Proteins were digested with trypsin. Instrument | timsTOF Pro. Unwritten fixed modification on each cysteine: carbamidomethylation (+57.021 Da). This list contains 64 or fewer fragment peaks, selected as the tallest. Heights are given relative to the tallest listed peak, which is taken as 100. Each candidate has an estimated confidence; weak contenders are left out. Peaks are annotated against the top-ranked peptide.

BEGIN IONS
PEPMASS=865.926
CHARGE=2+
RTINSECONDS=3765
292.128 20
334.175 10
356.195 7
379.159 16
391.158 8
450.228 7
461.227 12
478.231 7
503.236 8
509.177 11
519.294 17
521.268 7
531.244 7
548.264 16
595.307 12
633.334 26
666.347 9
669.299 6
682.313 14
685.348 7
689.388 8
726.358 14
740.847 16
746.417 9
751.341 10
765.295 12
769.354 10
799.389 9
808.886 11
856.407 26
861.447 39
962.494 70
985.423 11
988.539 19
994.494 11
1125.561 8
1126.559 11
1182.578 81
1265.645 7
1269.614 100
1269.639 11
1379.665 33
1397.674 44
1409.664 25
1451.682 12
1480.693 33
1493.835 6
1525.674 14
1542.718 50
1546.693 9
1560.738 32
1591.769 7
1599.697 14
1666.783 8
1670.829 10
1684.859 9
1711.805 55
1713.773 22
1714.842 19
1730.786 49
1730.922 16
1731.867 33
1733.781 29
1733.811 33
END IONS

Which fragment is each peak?
519.294 [y(5)]; 633.334 [y(6)]; 746.417 [y(7)]; 861.447 [y(8)]; 962.494 [y(9)]; 1125.561 [y(10)]; 1182.578 [y(11)]; 1269.614 [y(12)]; 1397.674 [y(13)]; 1560.738 [y(14)]; 334.175 [b(3)]; 769.354 [b(7)]; 985.423 [b(9)]; 1379.665 [y(13)-H2O]; 1542.718 [y(14)-H2O]; 751.341 [b(7)-H2O]; 292.128 [int(YQ)]; 379.159 [int(YQS)]; 1126.559 [y(10) isotope]

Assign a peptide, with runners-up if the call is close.
GIYQSGYTDINGALMK
P(correct): 99%